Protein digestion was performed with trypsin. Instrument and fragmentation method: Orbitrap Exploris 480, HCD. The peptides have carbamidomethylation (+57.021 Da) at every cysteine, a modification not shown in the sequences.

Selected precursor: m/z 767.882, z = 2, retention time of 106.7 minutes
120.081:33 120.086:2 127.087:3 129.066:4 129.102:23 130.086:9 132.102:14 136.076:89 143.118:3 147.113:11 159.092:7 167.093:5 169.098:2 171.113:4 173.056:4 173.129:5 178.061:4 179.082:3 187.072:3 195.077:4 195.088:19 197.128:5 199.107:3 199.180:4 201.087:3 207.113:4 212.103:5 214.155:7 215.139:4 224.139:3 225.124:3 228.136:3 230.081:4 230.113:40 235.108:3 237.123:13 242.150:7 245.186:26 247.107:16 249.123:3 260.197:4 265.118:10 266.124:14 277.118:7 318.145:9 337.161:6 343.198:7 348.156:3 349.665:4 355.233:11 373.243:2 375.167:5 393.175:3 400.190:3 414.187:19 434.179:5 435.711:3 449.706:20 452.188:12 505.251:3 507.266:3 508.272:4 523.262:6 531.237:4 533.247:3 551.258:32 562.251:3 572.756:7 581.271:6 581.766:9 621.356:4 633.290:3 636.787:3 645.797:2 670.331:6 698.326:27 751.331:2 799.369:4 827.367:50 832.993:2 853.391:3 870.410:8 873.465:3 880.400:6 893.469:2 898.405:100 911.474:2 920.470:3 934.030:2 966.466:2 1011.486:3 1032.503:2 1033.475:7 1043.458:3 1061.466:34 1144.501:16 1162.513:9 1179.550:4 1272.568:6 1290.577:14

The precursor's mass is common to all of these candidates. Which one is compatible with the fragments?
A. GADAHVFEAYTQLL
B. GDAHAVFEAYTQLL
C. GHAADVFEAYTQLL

GHAADVFEAYTQLL, labeled C.

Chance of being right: 0.99
Peak annotations:
m/z 898.405: b9
m/z 136.076: imm(Y)
m/z 827.367: b8
m/z 230.113: int. TQ
m/z 1061.466: b10
m/z 120.081: imm(F)
m/z 551.258: b6
m/z 698.326: b7
m/z 245.186: y2
m/z 449.706: b9²⁺
m/z 414.187: b8²⁺
m/z 195.088: b2
m/z 1144.501: b11-H2O
m/z 247.107: int. YT-H2O
m/z 266.124: b3
m/z 1290.577: b12
m/z 132.102: y1
m/z 237.123: int. YT-CO
m/z 452.188: b5
m/z 355.233: y3-H2O
m/z 265.118: int. YT
m/z 581.766: b11²⁺
m/z 1162.513: b11
m/z 870.410: a9
m/z 277.118: int. FE
m/z 1033.475: a10
m/z 214.155: int. QL-CO
m/z 242.150: int. QL
m/z 572.756: b11-H2O²⁺
m/z 343.198: int. TQL
m/z 880.400: b9-H2O
m/z 337.161: b4
m/z 523.262: a6
m/z 670.331: a7
m/z 1272.568: b12-H2O
m/z 167.093: a2
m/z 212.103: int. TQ-H2O
m/z 434.179: b5-H2O
m/z 375.167: int. YTQ-H2O
m/z 207.113: int. AY-CO
m/z 531.237: b10²⁺
m/z 349.665: b7²⁺
m/z 799.369: a8
m/z 1043.458: b10-H2O
m/z 393.175: int. YTQ
m/z 348.156: int. FEA
m/z 636.787: b12-H2O²⁺
m/z 533.247: b6-H2O
m/z 249.123: int. FE-CO
m/z 235.108: int. AY
m/z 201.087: int. EA
m/z 187.072: int. AD
m/z 373.243: y3
m/z 645.797: b12²⁺